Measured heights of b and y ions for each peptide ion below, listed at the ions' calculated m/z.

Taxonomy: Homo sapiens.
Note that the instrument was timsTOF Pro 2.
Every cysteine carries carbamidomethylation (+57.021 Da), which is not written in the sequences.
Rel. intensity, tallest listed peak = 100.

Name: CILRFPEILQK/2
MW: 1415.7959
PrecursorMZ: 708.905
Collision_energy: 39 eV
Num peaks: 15
387.206 55 b3
388.255 42 y3
501.340 50 y4
543.307 48 b4
630.382 51 y5
690.376 49 b5
727.435 37 y6
787.428 52 b6
874.503 29 y7
916.471 100 b7
1029.555 90 b8
1030.604 59 y8
1142.639 45 b9
1143.688 49 y9
1270.698 52 b10

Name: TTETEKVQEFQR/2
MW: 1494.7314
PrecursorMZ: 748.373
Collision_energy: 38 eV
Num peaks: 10
433.193 70 b4
450.246 89 y3
562.235 100 b5
690.330 65 b6
707.347 74 y5
789.399 31 b7
806.416 62 y6
917.457 54 b8
1063.553 32 y8
1164.601 62 y9

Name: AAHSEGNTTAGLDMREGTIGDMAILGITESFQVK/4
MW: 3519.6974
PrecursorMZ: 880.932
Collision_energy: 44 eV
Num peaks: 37
246.181 4 y2
367.172 54 b4
374.240 31 y3
435.191 32 b9²⁺
476.261 48 y8²⁺
499.220 48 b11²⁺
521.308 59 y4
553.237 27 b6
555.762 41 b12²⁺
608.340 74 y5
613.276 13 b13²⁺
617.856 44 y11²⁺
667.279 25 b7
737.383 51 y6
756.847 33 b15²⁺
768.327 14 b8
838.430 87 y7
849.879 40 b17²⁺
869.375 20 b9
900.402 35 b18²⁺
940.412 23 b10
951.515 34 y8
956.945 44 b19²⁺
985.455 30 b20²⁺
997.433 24 b11
1008.536 86 y9
1042.969 100 b21²⁺
1108.489 28 b22²⁺
1110.517 19 b12
1121.620 55 y10
1144.008 78 b23²⁺
1200.550 28 b24²⁺
1206.101 17 y22²⁺
1225.544 27 b13
1234.704 15 y11
1257.092 31 b25²⁺
1285.602 46 b26²⁺

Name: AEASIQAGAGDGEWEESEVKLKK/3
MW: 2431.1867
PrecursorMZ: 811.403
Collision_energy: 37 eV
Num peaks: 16
201.087 69 b2
272.124 71 b3
359.156 39 b4
472.240 21 b5
600.299 74 b6
615.455 42 y5
728.357 80 b8
788.896 36 y13²⁺
817.407 82 y14²⁺
856.416 50 b10
881.436 100 y16²⁺
916.955 78 y17²⁺
980.984 60 y18²⁺
1037.526 83 y19²⁺
1081.042 57 y20²⁺
1116.561 79 y21²⁺

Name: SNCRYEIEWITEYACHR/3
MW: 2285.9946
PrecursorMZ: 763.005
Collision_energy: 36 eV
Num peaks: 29
272.126 57 y4²⁺
353.658 38 y5²⁺
362.113 48 b3
418.179 32 y6²⁺
462.206 33 b7²⁺
468.703 40 y7²⁺
472.209 59 y3
518.214 32 b4
525.245 36 y8²⁺
526.727 52 b8²⁺
543.246 76 y4
618.285 100 y9²⁺
619.767 52 b9²⁺
676.309 69 b10²⁺
706.309 55 y5
726.832 38 b11²⁺
739.348 62 y11²⁺
791.354 59 b12²⁺
810.320 53 b6
835.352 51 y6
923.404 31 b7
936.399 92 y7
1043.467 6 y15²⁺
1049.483 25 y8
1052.447 76 b8
1235.563 59 y9
1238.526 40 b9
1364.605 25 y10
1452.658 21 b11

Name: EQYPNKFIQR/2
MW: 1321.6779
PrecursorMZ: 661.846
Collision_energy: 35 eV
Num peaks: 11
258.108 45 b2
416.262 21 y3
421.172 52 b3
563.330 43 y4
691.425 20 y5
805.468 34 y6
902.521 100 y7
907.431 22 b7
1020.515 16 b8
1065.584 18 y8
1148.573 22 b9

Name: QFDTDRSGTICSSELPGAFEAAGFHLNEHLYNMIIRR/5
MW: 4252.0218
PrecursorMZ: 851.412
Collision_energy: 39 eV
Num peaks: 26
607.236 53 b5
608.343 99 y9²⁺
641.280 60 b11²⁺
684.796 58 b12²⁺
688.429 14 y5
728.312 66 b13²⁺
729.885 32 y11²⁺
763.337 47 b6
786.427 64 y12²⁺
792.833 42 b14²⁺
849.375 29 b15²⁺
854.957 76 y13²⁺
907.390 27 b8
928.491 33 y14²⁺
957.002 74 y15²⁺
992.520 29 y16²⁺
1008.438 41 b9
1028.039 100 y17²⁺
1092.560 43 y18²⁺
1121.522 40 b10
1166.094 48 y19²⁺
1201.613 39 y20²⁺
1230.124 34 y21²⁺
1278.650 41 y22²⁺
1368.585 54 b12
1486.745 34 y26²⁺

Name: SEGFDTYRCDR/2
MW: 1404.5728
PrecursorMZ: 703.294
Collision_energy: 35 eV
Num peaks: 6
290.146 60 y2
450.177 49 y3
536.199 100 b5
870.389 73 y6
956.411 31 b8
1231.468 70 b10

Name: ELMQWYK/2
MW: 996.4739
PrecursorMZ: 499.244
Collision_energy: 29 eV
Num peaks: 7
310.176 100 y2
374.174 54 b3
496.255 92 y3
624.314 55 y4
688.312 49 b5
755.354 85 y5
868.439 50 y6

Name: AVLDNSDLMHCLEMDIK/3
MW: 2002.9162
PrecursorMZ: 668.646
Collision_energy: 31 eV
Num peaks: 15
260.197 31 y2
284.197 50 b3
399.224 58 b4
513.267 67 b5
635.307 27 y5
702.820 56 y11²⁺
746.336 69 y12²⁺
748.391 55 y6
749.837 60 b13²⁺
803.357 71 y13²⁺
860.871 65 y14²⁺
908.422 53 y7
917.413 100 y15²⁺
1045.480 29 y8
1176.521 13 y9

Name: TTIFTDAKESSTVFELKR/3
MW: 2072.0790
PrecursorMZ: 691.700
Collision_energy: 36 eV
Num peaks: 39
303.214 14 y2
316.187 11 b3
346.708 19 y5²⁺
396.242 17 y6²⁺
416.298 24 y3
446.766 11 y7²⁺
463.255 10 b4
490.282 10 y8²⁺
504.256 5 b9²⁺
545.341 30 y4
547.772 16 b10²⁺
564.303 18 b5
598.320 9 y10²⁺
641.812 13 b12²⁺
662.367 22 y11²⁺
679.330 7 b6
691.346 14 b13²⁺
692.409 54 y5
697.886 38 y12²⁺
750.367 16 b7
755.399 21 y13²⁺
791.477 23 y6
805.923 72 y14²⁺
878.462 9 b8
879.457 97 y15²⁺
892.525 13 y7
935.999 100 y16²⁺
979.557 16 y8
986.523 32 y17²⁺
1007.504 4 b9
1066.589 16 y9
1094.536 9 b10
1181.568 10 b11
1195.632 34 y10
1282.616 8 b12
1323.727 6 y11
1381.685 7 b13
1394.764 8 y12
1509.791 8 y13